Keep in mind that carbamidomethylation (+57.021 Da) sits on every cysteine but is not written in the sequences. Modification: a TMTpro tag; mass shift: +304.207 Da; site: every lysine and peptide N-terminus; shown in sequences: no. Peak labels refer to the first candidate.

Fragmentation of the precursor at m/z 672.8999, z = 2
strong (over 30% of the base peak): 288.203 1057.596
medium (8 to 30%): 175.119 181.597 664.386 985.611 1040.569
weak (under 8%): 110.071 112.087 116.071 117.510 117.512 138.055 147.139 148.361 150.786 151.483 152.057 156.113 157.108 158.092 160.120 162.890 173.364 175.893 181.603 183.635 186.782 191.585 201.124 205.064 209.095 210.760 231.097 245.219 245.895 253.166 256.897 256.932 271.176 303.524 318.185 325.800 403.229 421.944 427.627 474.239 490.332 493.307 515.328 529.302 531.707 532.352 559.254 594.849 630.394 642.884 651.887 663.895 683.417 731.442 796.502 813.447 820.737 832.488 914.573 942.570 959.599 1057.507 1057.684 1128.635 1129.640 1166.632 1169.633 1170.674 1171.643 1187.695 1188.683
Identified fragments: y1 (175.119) | y2 (288.203) | y3 (403.229) | y7 (813.447) | b2 (532.352) | b6 (942.570) | b7 (1057.596) | b7 2+ (529.302) | b8 (1170.674) | y1-H2O (157.108) | y1-NH3 (158.092) | y2-NH3 (271.176) | b2-NH3 (515.328) | b4-NH3 (683.417) | b5-NH3 (796.502) | b7-NH3 (1040.569) | a6 (914.573) | precursor-H2O 2+ (663.895) | precursor-NH3 2+ (664.386) | imm R-NH3 (112.087)
Peptide matches:
* ARPALEDLR, probable, 95%
Explained intensity: 68%; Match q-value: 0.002; Protein: Apolipoprotein A-I (Apoa1, Q00623); Protein positions: 228-236; Protein's organism: Mus musculus; Neutral mass: 1343.785 Da; Order taken from the database: A1-R2, P3-E6

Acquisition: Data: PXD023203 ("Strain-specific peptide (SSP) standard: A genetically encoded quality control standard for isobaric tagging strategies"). The sample comes from Mus musculus. A TMTpro 16-plex reference sample built from liver proteomes of eight genetically divergent mouse strains serves as a standard to measure reporter-ion interference, using peptides carrying strain-specific missense variants. The same mixed standard was injected in triplicate with three acquisition methods (high-resolution MS2, SPS-MS3, real-time-search MS3), each with and without FAIMS ion mobility. Recorded for this sample: material: liver; mixed channels: liver from 8 mouse strains (129S1/SvImJ, A/J, C57BL/6J, CAST/EiJ, NOD/ShiLtJ, NZO/HlLtJ, PWK/PhJ, WSB/EiJ). The proteins had been digested by trypsin. How were the spectra acquired? On Orbitrap Eclipse, using HCD.